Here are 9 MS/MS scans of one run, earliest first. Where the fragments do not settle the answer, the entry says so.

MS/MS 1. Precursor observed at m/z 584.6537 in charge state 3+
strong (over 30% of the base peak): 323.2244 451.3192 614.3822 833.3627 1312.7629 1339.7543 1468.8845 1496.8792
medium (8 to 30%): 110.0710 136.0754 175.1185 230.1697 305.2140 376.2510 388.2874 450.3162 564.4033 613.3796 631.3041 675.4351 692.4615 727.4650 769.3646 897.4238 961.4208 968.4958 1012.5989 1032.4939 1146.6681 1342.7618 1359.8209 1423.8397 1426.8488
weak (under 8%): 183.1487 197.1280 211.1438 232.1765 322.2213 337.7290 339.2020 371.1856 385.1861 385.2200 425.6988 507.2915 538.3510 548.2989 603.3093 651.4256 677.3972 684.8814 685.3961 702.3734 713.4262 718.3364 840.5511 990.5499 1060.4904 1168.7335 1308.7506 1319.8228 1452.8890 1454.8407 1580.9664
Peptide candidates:
1. MM(ox)RPVSDQVQIK(tmtpro) (0.55)
2. M(ox)MRPVSDQVQIK(tmtpro) (0.25)
3. MMRP(ox)VSDQVQIK(tmtpro) (0.20)
Same sequence; the site is what is uncertain.
Peak assignments under the best match: whole tag = 305.21 | b3-CH4SO = 371.19 | y1 = 451.32 | y2 = 564.40 | a5 = 603.31 | b5 = 631.30 | y3-NH3 = 675.44 | y3 = 692.46 | b6 = 718.34 | b7-CH4SO = 769.36 | b7 = 833.36 | b8-CH4SO = 897.42 | b8 = 961.42 | a9 = 1032.49 | b9 = 1060.49

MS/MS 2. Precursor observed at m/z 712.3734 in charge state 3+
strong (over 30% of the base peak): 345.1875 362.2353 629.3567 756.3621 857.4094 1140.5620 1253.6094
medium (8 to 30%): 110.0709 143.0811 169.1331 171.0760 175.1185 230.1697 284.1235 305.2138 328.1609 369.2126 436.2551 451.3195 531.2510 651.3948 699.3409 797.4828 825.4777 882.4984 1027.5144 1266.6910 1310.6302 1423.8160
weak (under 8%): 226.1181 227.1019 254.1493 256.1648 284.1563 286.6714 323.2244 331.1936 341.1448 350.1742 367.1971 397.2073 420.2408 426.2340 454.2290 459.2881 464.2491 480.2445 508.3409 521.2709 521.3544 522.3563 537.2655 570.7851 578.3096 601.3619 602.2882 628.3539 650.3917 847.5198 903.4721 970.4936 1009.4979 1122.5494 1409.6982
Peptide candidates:
1. (tmtpro)-GPP(ox)GPVGP(ox)P(ox)GLTGPAGEP(ox)GR (0.75)
Peak assignments: P(ox)G-CO internal = 143.08 | P(ox)G internal = 171.08 | y1 = 175.12 | GPA internal = 226.12 | P(ox)P(ox) internal = 227.10 | GPV internal = 254.15 | GP(ox)P(ox) internal = 284.12 | whole tag = 305.21 | y3-NH3 = 328.16 | GP(ox)P(ox)G internal = 341.14 | y3 = 345.19 | y7 2+ = 350.17 | b1 = 362.24 | P(ox)GPV internal = 367.20 | LTGP internal = 369.21 | P(ox)P(ox)GL internal = 397.21 | b2 = 459.29 | PP(ox)GPV internal = 464.25 | PVGP(ox)P(ox) internal = 480.24 | PP(ox)GPVG internal = 521.27 | y5 = 531.25 | P(ox)GPVGP(ox) internal = 537.27 | y12 2+ = 570.79 | a4 = 601.36 | y6 = 602.29 | b4 = 629.36 | y7 = 699.34 | y8 = 756.36 | a6 = 797.48 | b6 = 825.48 | y9 = 857.41 | b7 = 882.50 | y10 = 970.49 | y11-H2O = 1009.50 | y11 = 1027.51 | y12-H2O = 1122.55 | y12 = 1140.56 | y13 = 1253.61 | y14 = 1310.63 | y15 = 1409.70

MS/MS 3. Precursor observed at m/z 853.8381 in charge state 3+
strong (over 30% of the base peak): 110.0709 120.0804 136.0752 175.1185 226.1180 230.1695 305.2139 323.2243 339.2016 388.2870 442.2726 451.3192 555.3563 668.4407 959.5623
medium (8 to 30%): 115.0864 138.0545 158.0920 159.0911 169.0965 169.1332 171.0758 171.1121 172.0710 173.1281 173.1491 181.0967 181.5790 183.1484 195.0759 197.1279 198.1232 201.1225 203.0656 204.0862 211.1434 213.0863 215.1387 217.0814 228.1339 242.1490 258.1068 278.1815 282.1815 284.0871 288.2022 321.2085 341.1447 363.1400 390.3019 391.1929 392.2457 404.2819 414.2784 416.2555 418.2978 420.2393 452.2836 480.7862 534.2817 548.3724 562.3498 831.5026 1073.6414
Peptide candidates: unidentified

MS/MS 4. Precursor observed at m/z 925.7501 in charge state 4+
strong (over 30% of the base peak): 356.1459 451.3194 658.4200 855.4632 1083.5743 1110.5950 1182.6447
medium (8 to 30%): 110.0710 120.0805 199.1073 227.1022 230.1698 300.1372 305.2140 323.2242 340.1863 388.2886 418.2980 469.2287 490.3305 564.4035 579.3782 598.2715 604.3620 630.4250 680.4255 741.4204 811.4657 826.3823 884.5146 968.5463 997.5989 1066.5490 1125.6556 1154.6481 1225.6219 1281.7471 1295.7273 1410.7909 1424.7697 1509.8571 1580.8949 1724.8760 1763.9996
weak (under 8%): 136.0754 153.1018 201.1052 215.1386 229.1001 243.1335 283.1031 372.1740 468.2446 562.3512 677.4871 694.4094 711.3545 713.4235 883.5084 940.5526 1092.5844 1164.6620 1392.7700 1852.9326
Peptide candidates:
1. K(tmtpro)GPAPELQGVEVALAPEELELDPMAMTQK(tmtpro) (0.99)
Peak assignments: PMA internal = 300.14 | whole tag = 305.21 | PEL internal = 340.19 | PEE internal = 356.15 | EEL internal = 372.17 | y1 = 451.32 | PELQ internal = 468.24 | PEEL internal = 469.23 | b2 = 490.33 | y2-NH3 = 562.35 | y2 = 579.38 | PEELE internal = 598.27 | a4 = 630.43 | b4 = 658.42 | y3 = 680.43 | PEELEL internal = 711.35 | y4 = 811.47 | b6 = 884.51 | b7 = 997.60 | y7-H2O = 1092.58 | y7 = 1110.60 | b8 = 1125.66 | b9-H2O = 1164.66 | y8 = 1225.62 | b10 = 1281.75 | b11-H2O = 1392.77 | b11 = 1410.79 | b12 = 1509.86 | b13 = 1580.89

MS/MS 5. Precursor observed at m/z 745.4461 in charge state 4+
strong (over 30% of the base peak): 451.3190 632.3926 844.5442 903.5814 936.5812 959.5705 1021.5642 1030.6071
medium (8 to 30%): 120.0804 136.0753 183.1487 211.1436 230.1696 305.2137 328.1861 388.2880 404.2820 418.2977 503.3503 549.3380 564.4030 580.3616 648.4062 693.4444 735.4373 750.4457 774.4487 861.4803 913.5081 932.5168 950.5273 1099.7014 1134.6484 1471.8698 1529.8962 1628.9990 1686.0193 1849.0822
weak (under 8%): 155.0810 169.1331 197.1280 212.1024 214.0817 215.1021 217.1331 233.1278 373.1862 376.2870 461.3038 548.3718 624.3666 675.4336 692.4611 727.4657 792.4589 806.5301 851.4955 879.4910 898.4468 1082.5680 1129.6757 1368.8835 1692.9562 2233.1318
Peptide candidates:
1. (tmtpro)-VVELVDAVYGPYK(tmtpro)PFQLK(tmtpro) as its M+1 isotope (0.99)
Peak assignments: imm F = 120.08 | imm Y = 136.08 | GP internal = 155.08 | VD internal = 215.10 | whole tag = 305.21 | LVD internal = 328.19 | PFQ internal = 373.19 | a1 = 376.29 | b1 = 404.28 | y1 = 451.32 | b2 = 503.35 | y2 = 564.40 | b3 = 632.39 | y3-NH3 = 675.43 | y3 = 692.46 | b4-H2O = 727.47 | GPYK(tmtpro) internal = 750.45 | b5 = 844.54 | y5 = 936.58 | b6 = 959.57 | b7 = 1030.61 | b8 = 1129.68 | b15-H2O 2+ = 1134.65 | y6 = 1368.88 | y8 = 1629.00 | y9 = 1686.02 | y10 = 1849.08

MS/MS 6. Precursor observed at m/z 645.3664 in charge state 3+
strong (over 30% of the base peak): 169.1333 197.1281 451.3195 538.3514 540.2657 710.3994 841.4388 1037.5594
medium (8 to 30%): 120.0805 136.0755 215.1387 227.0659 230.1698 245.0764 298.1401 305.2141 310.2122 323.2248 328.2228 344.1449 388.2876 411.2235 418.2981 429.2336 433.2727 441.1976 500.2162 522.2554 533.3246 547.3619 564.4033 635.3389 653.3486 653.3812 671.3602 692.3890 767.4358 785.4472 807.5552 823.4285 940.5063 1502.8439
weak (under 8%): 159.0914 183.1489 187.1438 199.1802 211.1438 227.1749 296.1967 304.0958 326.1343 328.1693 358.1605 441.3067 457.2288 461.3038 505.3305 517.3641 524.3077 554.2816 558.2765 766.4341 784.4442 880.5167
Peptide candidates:
1. EDVLTLLLPVMGDSK(tmtpro) (0.99)
Peak assignments: PV-CO internal = 169.13 | LP-CO internal = 183.15 | LT-CO internal = 187.14 | PV internal = 197.13 | LL-CO internal = 199.18 | LP internal = 211.14 | LT internal = 215.14 | b2-H2O = 227.07 | LL internal = 227.17 | b2 = 245.08 | MGD internal = 304.10 | whole tag = 305.21 | LPV internal = 310.21 | b3-H2O = 326.13 | PVM internal = 328.17 | LTL internal = 328.22 | b3 = 344.14 | a4 = 429.23 | LTLL internal = 441.31 | y1 = 451.32 | b4 = 457.23 | PVMGD internal = 500.22 | y2 = 538.35 | b5-H2O = 540.27 | b5 = 558.28 | b6-H2O = 653.35 | y3 = 653.38 | b6 = 671.36 | y4-H2O = 692.39 | y4 = 710.40 | b7-H2O = 766.43 | b7 = 784.44 | y5-H2O = 823.43 | y5 = 841.44 | y6 = 940.51 | y7 = 1037.56

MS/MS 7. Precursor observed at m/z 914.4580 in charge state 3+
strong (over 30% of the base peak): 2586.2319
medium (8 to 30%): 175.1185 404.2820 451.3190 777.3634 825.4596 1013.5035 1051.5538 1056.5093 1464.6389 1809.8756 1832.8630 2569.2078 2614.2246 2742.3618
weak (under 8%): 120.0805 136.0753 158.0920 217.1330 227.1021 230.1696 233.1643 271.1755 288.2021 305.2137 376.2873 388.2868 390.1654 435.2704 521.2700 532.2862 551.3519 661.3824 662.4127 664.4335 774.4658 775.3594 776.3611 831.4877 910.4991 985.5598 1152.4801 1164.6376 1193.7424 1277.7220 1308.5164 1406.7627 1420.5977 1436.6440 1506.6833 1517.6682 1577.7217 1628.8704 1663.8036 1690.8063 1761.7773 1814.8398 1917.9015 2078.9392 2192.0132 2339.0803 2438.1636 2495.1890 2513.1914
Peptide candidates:
1. (tmtpro)-VFIMDNC(cam)EELIPEYLNFIR with a sodium ion in place of a proton (+21.982 Da); the site is not settled (0.90)
Peak assignments: imm F = 120.08 | imm Y = 136.08 | y1-NH3 = 158.09 | y1 = 175.12 | y2-NH3 = 271.18 | y2 = 288.20 | whole tag = 305.21 | a1 = 376.29 | PEY internal = 390.17 | b1 = 404.28 | y3 = 435.27 | y4-NH3 = 532.29 | b2 = 551.35 | b3 = 664.43 | y6 = 825.46 | y8 = 1051.55 | y9 = 1164.64 | y10 = 1277.72 | y11 = 1406.76 | a9 = 1436.64 | b9 = 1464.64 | b10 = 1577.72 | b11 = 1690.81 | y14 = 1809.88

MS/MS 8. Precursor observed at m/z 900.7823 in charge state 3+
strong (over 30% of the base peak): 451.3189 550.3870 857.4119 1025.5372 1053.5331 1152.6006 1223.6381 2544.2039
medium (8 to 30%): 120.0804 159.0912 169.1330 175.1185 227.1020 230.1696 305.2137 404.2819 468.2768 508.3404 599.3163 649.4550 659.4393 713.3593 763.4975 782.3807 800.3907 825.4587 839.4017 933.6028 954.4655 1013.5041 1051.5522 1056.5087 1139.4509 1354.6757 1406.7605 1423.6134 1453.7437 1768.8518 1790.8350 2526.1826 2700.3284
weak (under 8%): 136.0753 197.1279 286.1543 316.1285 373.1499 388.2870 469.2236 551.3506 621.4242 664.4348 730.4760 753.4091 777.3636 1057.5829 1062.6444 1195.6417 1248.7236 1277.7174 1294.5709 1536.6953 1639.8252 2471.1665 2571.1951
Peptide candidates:
1. (tmtpro)-VFIMDSC(cam)DELIPEYLNFIR + a sodium ion in place of a proton (+21.982 Da) (site open) (0.75)
Peak assignments: imm F = 120.08 | imm Y = 136.08 | y1 = 175.12 | whole tag = 305.21 | b1 = 404.28 | b2 = 551.35 | b3 = 664.43 | y6 = 825.46 | y8 = 1051.55 | y10 = 1277.72 | b8 = 1294.57 | y11 = 1406.76 | b9 = 1423.61 | b10 = 1536.70 | y14 = 1790.84 | prec = 2700.33

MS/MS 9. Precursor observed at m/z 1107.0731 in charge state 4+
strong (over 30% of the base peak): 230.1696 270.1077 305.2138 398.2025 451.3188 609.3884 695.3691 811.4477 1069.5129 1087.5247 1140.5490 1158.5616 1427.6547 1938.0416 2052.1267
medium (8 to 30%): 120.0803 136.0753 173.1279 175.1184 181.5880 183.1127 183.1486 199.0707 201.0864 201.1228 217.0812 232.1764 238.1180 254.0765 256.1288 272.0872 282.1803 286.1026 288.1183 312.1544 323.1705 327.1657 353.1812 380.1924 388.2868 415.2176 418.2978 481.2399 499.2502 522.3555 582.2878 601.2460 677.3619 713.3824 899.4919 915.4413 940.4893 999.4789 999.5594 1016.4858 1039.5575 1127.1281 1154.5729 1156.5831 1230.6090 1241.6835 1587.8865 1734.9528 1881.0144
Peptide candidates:
1. TGPAATTLSDTAAAESLVDSSEVTVIGFFK(tmtpro)DVESDSAK(tmtpro) (0.90)
Peak assignments: imm F = 120.08 | LS-CO internal = 173.13 | LS-H2O internal = 183.11 | DT-H2O internal = 199.07 | AE internal = 201.09 | LS internal = 201.12 | DT internal = 217.08 | b3-H2O = 238.12 | b3 = 256.13 | DTA-H2O internal = 270.11 | DTA internal = 288.12 | whole tag = 305.21 | b4 = 327.17 | b5-H2O = 380.19 | b5 = 398.20 | SLVD internal = 415.22 | y1 = 451.32 | b6-H2O = 481.24 | b6 = 499.25 | y2 = 522.36 | b7-H2O = 582.29 | y3 = 609.39 | b8-H2O = 695.37 | b8 = 713.38 | y5 = 811.45 | b10 = 915.44 | y6 = 940.49 | b11 = 1016.49 | y7 = 1039.56 | b12-H2O = 1069.51 | b12 = 1087.52 | b13-H2O = 1140.55 | b13 = 1158.56 | b16-H2O = 1427.65 | y11 = 1881.01 | y12 = 1938.04

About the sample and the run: The sample comes from Mus musculus. Experimental condition: material: chondrocytes; extract: total protein (unenriched); fraction: 09. Peptides were produced with trypsin as the protease. Instrument for these spectra: Orbitrap Fusion Lumos.